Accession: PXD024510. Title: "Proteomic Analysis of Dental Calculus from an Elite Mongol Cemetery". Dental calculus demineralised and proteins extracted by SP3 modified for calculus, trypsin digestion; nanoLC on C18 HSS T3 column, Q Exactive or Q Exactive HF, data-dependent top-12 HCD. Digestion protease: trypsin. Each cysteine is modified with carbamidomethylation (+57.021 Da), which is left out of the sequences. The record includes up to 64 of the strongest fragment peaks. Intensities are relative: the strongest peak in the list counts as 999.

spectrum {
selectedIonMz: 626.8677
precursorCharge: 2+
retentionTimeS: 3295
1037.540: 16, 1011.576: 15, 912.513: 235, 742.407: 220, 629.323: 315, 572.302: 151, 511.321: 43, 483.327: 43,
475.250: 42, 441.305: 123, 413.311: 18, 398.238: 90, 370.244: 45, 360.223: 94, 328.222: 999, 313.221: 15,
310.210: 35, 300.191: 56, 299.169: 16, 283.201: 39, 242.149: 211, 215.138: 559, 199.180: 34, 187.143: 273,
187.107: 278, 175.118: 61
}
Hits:
#1 AGIVGIIGPN[+0.9840]GVGK (98%)
Molecular formula: C56H97N15O17
Monoisotopic mass: 1251.7187 Da
Error: +1.7 ppm
Share of listed intensity explained: 44%
Bond coverage: 8 of 13
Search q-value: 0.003
Measured neutral mass: 1251.721 Da
Assigned peaks: y7 = 629.323, y2-NH3 = 187.107, y10 = 912.513, y8 = 742.407, b3 = 242.149, y6 = 572.302, y4 = 360.223, b5 = 398.238, a5 = 370.244, b6 = 511.321, a6 = 483.327, y5 = 475.250, y11 = 1011.576